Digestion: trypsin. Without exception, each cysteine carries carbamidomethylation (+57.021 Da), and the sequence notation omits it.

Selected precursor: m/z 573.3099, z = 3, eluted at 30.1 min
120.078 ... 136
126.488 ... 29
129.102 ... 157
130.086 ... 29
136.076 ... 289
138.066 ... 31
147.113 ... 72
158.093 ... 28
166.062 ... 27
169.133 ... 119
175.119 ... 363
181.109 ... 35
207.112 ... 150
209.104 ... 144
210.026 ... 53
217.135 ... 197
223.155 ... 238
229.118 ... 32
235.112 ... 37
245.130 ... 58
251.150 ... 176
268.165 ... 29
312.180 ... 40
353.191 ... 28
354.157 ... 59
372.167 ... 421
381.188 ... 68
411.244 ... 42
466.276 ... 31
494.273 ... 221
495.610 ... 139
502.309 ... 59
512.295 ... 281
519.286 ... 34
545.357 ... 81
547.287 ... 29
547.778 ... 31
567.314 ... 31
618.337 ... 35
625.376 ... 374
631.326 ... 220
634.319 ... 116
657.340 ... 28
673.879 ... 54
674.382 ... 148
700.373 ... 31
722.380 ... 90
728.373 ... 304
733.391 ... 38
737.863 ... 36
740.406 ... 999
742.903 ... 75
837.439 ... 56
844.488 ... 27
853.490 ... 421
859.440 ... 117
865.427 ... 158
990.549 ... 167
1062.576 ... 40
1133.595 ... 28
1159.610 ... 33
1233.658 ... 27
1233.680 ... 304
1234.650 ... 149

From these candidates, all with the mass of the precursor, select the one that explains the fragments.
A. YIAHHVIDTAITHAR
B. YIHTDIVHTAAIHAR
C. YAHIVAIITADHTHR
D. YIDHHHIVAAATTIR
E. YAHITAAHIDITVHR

Choice E, YAHITAAHIDITVHR. Matched b and y ion counts: 3 for A, 1 for B, 6 for C, 1 for D and 15 for E.

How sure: confident, 99%
Identified fragments: 740.406 is y6, 372.167 is b3, 853.490 is y7, 625.376 is y5, 175.119 is y1, 728.373 is b7, 1233.680 is y11, 136.076 is imm(Y), 512.295 is y4, 223.155 is int HI-CO, 251.150 is int HI, 990.549 is y8, 865.427 is b8, 207.112 is a2, 209.104 is int AH, 381.188 is int TAAH, 354.157 is b3-H2O, 837.439 is a8, 673.879 is y12^2, 411.244 is y3, 312.180 is y2, 733.391 is y13-H2O^2, 235.112 is b2, 181.109 is int AH-CO, 229.118 is int ID, 567.314 is parent-H2O^3, 700.373 is a7, 657.340 is b6, 158.093 is y1-NH3